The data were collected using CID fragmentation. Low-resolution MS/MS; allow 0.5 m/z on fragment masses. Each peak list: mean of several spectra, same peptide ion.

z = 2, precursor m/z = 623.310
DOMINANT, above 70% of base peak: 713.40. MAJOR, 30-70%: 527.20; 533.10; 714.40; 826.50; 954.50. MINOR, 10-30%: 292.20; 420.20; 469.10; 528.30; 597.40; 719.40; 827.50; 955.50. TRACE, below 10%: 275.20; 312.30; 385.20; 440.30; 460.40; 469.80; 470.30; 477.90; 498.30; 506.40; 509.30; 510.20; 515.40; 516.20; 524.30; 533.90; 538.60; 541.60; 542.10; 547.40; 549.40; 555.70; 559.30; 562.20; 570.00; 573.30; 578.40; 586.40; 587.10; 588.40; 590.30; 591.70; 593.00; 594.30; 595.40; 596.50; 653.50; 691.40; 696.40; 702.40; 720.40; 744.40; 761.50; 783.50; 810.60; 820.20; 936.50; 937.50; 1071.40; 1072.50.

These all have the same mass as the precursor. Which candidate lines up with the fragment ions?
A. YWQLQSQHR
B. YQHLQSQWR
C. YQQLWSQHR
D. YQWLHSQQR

C.

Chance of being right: 99%
Fragment ions: 312.30 = y2; 440.30 = y3; 527.20 = y4; 713.40 = y5; 826.50 = y6; 954.50 = y7; 292.20 = b2; 420.20 = b3; 719.40 = b5; 509.30 = y4-H2O; 696.40 = y5-NH3; 936.50 = y7-H2O; 937.50 = y7-NH3; 275.20 = b2-NH3; 515.40 = b4-H2O; 516.20 = b4-NH3; 702.40 = b5-NH3; 691.40 = a5; 528.30 = y4 isotope; 714.40 = y5 isotope; 720.40 = b5 isotope; 827.50 = y6 isotope; 955.50 = y7 isotope